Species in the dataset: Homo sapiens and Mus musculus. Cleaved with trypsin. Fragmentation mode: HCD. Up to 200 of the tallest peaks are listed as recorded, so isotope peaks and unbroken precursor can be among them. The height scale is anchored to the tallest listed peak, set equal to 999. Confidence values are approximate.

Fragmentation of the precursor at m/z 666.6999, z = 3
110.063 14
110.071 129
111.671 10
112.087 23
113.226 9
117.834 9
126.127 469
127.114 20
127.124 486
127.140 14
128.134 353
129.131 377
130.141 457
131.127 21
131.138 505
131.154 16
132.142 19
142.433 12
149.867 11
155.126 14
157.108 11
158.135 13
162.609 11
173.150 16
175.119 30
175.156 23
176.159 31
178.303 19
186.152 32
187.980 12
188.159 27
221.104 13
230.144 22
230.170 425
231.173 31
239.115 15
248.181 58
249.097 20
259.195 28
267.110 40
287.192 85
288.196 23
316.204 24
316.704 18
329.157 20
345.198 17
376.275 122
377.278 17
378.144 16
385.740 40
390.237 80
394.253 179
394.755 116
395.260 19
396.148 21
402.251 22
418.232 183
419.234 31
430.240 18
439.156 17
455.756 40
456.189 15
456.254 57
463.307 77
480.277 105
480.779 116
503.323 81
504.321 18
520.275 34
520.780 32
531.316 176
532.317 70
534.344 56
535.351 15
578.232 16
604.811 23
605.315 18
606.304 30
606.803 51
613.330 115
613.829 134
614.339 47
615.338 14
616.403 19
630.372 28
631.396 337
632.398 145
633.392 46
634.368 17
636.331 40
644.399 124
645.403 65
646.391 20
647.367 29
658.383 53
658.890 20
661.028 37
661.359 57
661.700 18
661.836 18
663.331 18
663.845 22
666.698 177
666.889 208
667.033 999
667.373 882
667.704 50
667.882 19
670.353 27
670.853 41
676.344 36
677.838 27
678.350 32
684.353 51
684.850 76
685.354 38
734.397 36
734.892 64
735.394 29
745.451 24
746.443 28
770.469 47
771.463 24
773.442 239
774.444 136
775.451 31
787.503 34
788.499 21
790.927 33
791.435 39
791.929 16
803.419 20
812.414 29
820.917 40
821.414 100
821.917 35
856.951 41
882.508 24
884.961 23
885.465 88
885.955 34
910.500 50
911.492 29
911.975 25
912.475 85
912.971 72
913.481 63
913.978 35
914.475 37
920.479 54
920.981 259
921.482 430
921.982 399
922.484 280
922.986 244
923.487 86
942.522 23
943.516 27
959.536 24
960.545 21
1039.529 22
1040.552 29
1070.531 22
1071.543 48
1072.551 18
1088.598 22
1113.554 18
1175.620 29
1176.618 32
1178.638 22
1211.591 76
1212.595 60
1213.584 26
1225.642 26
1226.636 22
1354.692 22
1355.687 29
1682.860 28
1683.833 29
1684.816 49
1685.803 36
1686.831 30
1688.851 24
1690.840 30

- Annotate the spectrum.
  376.275	y1 +K[+229.1629]
463.307	y2 +S
534.344	y3 +A
631.396	y4 +P
316.204	y4²⁺
787.503	y5 +R
394.253	y5²⁺
959.536	y7 +GD
480.277	y7²⁺
1088.598	y8 +E
1225.642	y9 +H
613.330	y9²⁺
1354.692	y10 +E
734.397	y11²⁺ +I
790.927	y12²⁺ +I
287.192	b1 +[+229.1629]-G
418.232	b2 +M
531.316	b3 +I
644.399	b4 +I
773.442	b5 +E
910.500	b6 +H
455.756	b6²⁺
520.275	b7²⁺ +E
1211.591	b9 +GD
606.304	b9²⁺
684.353	b10²⁺ +R
770.469	y5-NH3
385.740	y5-NH3²⁺
942.522	y7-NH3
604.811	y9-NH3²⁺
259.195	a1
390.237	a2
503.323	a3
616.403	a4
745.451	a5
882.508	a6
661.028	parent-NH3³⁺
666.698	parent³⁺
239.115	internal EH-CO
249.097	internal EH-H2O
267.110	internal EH
329.157	internal GDR
396.148	internal EHE
439.156	internal HEGD
110.071	immonium H
112.087	immonium R-NH3
230.170	cleaved tag
126.127	reporter
127.124	reporter
127.140	reporter
128.134	reporter
129.131	reporter
130.141	reporter
131.138	reporter
132.142	reporter M+1
231.173	cleaved tag M+1
288.196	b1 M+1
316.704	y4²⁺ M+1
377.278	y1 M+1
394.755	y5²⁺ M+1
395.260	y5²⁺ M+2
419.234	b2 M+1
480.779	y7²⁺ M+1
504.321	a3 M+1
520.780	b7²⁺ M+1
532.317	b3 M+1
535.351	y3 M+1
605.315	y9-NH3²⁺ M+1
613.829	y9²⁺ M+1
632.398	y4 M+1
645.403	b4 M+1
661.359	parent-NH3³⁺ M+1
684.850	b10²⁺ M+1
685.354	b10²⁺ M+2
774.444	b5 M+1
775.451	b5 M+2
788.499	y5 M+1
791.435	y12²⁺ M+1
960.545	y7 M+1
1212.595	b9 M+1
1226.636	y9 M+1
1355.687	y10 M+1

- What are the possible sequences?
    [+229.1629]-GMIIEHEGDRPASK[+229.1629] 0.99

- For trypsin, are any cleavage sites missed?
  Missed cleavages: none.

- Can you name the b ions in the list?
  b1, b2, b3, b4, b5, b6, b7, b9 and b10.

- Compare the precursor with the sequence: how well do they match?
  Error +0.4 ppm vs. calculated m/z 666.6996.